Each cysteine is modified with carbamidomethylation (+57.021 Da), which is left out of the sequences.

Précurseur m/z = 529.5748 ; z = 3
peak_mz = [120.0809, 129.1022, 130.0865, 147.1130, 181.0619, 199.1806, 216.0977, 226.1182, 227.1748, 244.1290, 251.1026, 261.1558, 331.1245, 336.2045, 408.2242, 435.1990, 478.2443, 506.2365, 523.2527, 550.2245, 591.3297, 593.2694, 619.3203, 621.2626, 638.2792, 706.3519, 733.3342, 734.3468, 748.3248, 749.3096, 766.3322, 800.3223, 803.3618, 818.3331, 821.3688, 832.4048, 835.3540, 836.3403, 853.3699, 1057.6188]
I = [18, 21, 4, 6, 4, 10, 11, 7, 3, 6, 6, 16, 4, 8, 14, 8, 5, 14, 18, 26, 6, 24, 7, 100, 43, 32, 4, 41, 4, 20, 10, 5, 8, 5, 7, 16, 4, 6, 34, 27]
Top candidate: DYRDAISQDDFNK - firm
Calculated mass: 1585.7009 Da; Mass error: +1.1 ppm; Cleavages seen: 10 of 12; Protein match: AAA+ ATPase domain-containing protein (SMACR_00315, A0A8S9A1C7); Observed mass: 1585.703 Da; Residues whose order the peaks leave open: D1-R3
Peak annotations:
  120.0809 immonium F
  129.1022 y1-H2O
  130.0865 y1-NH3
  147.1130 y1
  216.0977 SQ internal
  244.1290 y2-NH3
  251.1026 a2
  261.1558 y2
  331.1245 SQD internal
  408.2242 y3
  435.1990 b3
  506.2365 YRDA internal
  523.2527 y4
  550.2245 b4
  593.2694 a5
  621.2626 b5
  638.2792 y5
  706.3519 a6
  734.3468 b6
  748.3248 y6-H2O
  749.3096 y6-NH3
  766.3322 y6
  803.3618 b7-H2O
  835.3540 y7-H2O
  836.3403 y7-NH3
  853.3699 y7

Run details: Material from Sordaria macrospora was analysed. Sample details: strain: R19027 (wild type); genotype: wild type; genome: PRJNA391581; material: mycelium; time: 7 days; medium: BMM liquid medium; method: trypsin digestion, pH 8. Enzyme used for proteolysis: trypsin.